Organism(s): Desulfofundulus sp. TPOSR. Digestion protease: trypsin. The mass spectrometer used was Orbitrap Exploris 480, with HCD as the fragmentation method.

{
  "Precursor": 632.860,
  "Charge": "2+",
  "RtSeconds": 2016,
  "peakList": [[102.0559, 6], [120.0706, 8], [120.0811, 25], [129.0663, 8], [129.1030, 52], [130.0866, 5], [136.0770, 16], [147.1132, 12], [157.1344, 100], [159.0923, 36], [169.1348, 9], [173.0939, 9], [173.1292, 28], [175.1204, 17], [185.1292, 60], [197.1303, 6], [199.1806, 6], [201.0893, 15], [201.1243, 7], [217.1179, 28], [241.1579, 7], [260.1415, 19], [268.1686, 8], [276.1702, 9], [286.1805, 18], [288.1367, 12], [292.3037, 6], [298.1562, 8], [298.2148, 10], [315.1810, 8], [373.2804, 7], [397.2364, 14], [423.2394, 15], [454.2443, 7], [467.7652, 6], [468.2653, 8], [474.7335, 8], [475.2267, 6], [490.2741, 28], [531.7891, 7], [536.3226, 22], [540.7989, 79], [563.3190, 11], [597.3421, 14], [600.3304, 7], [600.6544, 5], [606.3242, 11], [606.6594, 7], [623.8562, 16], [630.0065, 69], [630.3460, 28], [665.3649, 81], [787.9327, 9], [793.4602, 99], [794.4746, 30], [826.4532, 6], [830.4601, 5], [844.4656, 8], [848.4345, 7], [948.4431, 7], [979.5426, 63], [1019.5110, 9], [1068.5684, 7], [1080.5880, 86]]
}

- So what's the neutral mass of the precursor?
  It is 1263.705 Da, since (m/z − 1.00728) × 2 gives that value.

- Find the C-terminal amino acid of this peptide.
  R = arginine.

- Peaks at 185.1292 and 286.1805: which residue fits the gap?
  Spacing 101.0513 -> threonine (T), residue mass 101.0477.

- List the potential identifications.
  AITWKELFTR (99%)

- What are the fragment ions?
  imm. E 102.0559
imm. F 120.0811
a2 157.1344
imm. W 159.0923
y1 175.1204
b2 185.1292
internal-TW-CO 260.1415
b3-H2O 268.1686
y2 276.1702
b3 286.1805
internal-TW 288.1367
internal-WK 315.1810
y6^2 397.2364
y3 423.2394
b4-H2O 454.2443
y7^2 490.2741
y8-H2O^2 531.7891
y4 536.3226
y8^2 540.7989
y9^2 597.3421
precursor-H2O^2 623.8562
y5 665.3649
y6 793.4602
y7 979.5426
y8 1080.5880

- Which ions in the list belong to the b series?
  b2 and b3.

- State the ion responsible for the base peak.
  You are looking at a2 at m/z 157.1344, which corresponds to the first 2 residues (AI), charge 1+, minus CO.

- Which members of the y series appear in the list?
  y1, y2, y3, y4, y5, y6, y7, y8 and y9.

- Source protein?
  4Fe-4S dicluster domain-containing protein (GFC01_07885, A0A6N7IQ87, Desulfofundulus thermobenzoicus), residues 11 to 20 (other genes whose proteins hold it: 1).